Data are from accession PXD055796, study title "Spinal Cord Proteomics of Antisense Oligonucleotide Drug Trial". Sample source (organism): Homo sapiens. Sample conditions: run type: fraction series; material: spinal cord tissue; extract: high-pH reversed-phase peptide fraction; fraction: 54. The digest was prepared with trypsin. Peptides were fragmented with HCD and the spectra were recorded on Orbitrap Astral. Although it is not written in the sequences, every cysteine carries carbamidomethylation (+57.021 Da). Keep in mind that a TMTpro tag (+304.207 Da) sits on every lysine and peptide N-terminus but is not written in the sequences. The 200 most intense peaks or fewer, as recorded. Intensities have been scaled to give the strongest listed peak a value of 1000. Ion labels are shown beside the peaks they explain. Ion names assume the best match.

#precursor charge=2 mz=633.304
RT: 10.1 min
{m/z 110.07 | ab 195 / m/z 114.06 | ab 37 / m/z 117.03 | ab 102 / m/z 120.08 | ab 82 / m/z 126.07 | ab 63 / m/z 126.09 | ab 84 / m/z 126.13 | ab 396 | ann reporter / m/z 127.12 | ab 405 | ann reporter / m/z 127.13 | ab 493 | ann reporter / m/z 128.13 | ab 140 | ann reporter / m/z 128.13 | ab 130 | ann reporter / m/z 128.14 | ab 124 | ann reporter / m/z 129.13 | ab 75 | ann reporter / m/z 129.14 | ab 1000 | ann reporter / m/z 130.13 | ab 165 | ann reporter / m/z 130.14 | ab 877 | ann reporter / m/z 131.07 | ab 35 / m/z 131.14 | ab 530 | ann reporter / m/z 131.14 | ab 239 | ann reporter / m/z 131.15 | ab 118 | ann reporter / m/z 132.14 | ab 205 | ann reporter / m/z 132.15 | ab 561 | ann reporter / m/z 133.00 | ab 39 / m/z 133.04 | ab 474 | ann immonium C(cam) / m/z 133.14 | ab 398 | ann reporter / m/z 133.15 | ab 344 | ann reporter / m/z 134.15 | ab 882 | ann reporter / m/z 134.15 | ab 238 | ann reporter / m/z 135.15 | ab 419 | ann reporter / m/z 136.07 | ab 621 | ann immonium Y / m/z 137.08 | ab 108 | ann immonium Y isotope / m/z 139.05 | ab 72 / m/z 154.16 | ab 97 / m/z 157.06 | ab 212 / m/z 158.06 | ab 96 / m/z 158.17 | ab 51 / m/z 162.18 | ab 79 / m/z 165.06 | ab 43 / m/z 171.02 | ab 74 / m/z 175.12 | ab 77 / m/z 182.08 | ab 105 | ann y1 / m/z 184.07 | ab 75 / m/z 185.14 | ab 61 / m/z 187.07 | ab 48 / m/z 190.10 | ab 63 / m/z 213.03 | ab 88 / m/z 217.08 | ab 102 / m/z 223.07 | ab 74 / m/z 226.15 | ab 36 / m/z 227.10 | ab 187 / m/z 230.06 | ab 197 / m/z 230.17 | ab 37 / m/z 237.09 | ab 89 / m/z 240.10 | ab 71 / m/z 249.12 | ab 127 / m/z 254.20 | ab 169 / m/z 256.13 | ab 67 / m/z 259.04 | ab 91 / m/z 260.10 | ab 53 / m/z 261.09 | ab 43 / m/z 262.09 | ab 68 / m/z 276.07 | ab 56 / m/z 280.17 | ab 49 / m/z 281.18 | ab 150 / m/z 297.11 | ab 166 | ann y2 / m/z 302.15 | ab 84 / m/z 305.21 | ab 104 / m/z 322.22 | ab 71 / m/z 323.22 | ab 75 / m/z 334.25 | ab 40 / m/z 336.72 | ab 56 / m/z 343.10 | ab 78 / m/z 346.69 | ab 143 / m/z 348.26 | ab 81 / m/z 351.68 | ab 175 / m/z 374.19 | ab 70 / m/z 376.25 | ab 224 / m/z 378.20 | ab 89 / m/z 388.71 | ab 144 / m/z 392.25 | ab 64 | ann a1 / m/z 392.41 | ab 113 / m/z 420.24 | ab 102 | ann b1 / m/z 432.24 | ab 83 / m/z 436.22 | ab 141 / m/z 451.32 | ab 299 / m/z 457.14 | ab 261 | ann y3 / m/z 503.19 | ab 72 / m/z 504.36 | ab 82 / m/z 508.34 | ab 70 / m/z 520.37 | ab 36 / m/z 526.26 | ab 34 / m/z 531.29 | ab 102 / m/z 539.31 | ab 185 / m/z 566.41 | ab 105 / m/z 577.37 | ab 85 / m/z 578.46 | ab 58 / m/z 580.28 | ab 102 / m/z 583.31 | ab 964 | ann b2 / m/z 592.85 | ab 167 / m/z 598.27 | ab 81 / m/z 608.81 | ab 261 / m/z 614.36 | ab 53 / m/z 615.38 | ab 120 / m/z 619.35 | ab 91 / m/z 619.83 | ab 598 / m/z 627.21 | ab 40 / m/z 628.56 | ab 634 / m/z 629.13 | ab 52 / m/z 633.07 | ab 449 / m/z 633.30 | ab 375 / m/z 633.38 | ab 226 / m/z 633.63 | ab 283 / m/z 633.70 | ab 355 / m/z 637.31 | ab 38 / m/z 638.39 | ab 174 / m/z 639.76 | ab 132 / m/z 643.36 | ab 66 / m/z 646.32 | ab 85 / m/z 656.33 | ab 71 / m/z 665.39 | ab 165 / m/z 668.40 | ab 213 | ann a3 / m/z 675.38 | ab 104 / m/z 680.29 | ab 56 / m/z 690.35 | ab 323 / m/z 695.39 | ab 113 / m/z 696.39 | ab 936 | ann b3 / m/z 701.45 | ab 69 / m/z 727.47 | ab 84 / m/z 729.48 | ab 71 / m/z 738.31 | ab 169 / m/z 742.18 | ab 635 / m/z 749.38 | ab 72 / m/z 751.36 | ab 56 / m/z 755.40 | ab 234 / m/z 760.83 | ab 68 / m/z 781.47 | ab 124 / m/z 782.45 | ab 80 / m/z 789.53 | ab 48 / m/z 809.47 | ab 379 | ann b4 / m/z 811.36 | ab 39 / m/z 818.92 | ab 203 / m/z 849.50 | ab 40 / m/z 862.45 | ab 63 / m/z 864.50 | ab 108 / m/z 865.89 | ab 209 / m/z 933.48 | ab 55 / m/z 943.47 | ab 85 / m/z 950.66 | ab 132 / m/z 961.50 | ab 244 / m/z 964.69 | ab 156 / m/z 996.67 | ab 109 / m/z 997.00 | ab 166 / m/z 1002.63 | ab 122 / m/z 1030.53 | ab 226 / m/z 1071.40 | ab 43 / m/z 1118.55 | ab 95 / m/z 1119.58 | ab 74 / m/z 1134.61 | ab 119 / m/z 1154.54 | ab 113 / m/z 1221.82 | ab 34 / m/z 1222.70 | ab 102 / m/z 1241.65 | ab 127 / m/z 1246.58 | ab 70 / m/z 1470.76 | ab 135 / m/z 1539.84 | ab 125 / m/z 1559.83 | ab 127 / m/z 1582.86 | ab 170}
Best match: DYLLCDY
Posterior probability: 95%
Next best: none
Theoretical neutral mass: 1264.5970 Da
Protein's organism: Homo sapiens
Order not fixed by the main ion series: none